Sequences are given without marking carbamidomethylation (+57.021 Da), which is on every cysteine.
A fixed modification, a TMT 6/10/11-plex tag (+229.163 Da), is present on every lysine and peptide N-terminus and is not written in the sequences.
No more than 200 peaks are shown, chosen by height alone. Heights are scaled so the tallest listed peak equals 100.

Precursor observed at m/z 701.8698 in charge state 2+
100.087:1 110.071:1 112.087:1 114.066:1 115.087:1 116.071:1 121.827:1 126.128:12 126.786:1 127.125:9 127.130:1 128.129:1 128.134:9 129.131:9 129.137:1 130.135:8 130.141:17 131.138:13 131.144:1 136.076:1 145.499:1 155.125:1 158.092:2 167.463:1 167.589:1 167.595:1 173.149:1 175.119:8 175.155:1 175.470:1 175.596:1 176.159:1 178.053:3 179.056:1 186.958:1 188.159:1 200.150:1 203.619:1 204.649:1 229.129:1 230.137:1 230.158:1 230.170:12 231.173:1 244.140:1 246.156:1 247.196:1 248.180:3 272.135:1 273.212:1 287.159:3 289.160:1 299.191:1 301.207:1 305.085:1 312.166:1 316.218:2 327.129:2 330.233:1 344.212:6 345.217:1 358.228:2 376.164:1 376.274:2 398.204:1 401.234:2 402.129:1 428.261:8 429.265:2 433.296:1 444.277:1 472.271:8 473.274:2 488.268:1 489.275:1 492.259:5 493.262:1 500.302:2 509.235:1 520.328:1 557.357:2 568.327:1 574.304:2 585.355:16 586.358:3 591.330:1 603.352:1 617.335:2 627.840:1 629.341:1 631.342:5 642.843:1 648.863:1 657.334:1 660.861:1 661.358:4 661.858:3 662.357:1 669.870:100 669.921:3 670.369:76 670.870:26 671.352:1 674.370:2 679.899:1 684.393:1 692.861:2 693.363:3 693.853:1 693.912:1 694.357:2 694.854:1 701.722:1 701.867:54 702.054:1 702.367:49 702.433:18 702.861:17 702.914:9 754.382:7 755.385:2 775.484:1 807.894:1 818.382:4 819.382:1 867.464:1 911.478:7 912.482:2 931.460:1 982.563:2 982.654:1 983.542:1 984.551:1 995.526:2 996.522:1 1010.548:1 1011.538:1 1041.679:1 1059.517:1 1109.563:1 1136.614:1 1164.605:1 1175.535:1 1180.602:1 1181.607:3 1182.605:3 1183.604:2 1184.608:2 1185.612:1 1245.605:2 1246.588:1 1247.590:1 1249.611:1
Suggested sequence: NGALPGGDVM(+15.99)AR (confidence 0.99)
Molecular formula: C55[13C]4H100N17[15N]O19S | Theoretical neutral mass: 1401.7237 Da | Bond coverage: 8 of 11 | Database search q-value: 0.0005 | Source protein: GAK system XXXCH domain-containing protein (DQK91_12515, A0A6P1ZH89) | Taxon: Oceanidesulfovibrio marinus | Measured neutral mass: 1401.725 Da | Order not shown by the fragments: P5-D8
Matched peaks:
y1: 175.119
y2: 246.156
y4: 492.259
y8: 818.382
y9: 931.460
y11: 1059.517
b1: 344.212
b2: 401.234
b3: 472.271
b4: 585.355
b8: 911.478
b9: 1010.548
y1-NH3: 158.092
y2-NH3: 229.129
y3-NH3: 376.164
y4-CH4SO: 428.261
y7-CH4SO: 657.334
y8-CH4SO: 754.382
y9-CH4SO: 867.464
y11-CH4SO: 995.526
b4-NH3: 568.327
a1: 316.218
a3: 444.277
a4: 557.357
precursor-CH4SO++: 669.870
precursor-H2O++: 692.861
precursor++: 701.867
int PGGD: 327.129
imm R-NH3: 112.087
tag ion: 230.170
tag reporter: 126.128
tag reporter: 127.125
tag reporter: 127.130
tag reporter: 128.129
tag reporter: 128.134
tag reporter: 129.131
tag reporter: 129.137
tag reporter: 130.135
tag reporter: 130.141
tag reporter: 131.138
tag reporter: 131.144
tag ion 13C: 231.173
b1 13C: 345.217
y4-CH4SO 13C: 429.265
b3 13C: 473.274
y4 13C: 493.262
b4 13C: 586.358
precursor-CH4SO++ 13C: 670.369
precursor-CH4SO++ 13C2: 670.870
precursor-H2O++ 13C: 693.363
precursor++ 13C: 702.367
y8-CH4SO 13C: 755.385
y8 13C: 819.382
b8 13C: 912.482
y11-CH4SO 13C: 996.522

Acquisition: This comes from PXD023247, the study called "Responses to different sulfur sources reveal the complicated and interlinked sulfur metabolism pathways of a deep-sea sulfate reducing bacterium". Sample organism: Oceanidesulfovibrio marinus. Conditions of this sample: run type: fraction series; strain: CS1; material: cells. The sample was digested using trypsin. Measured on Q Exactive Plus (HCD).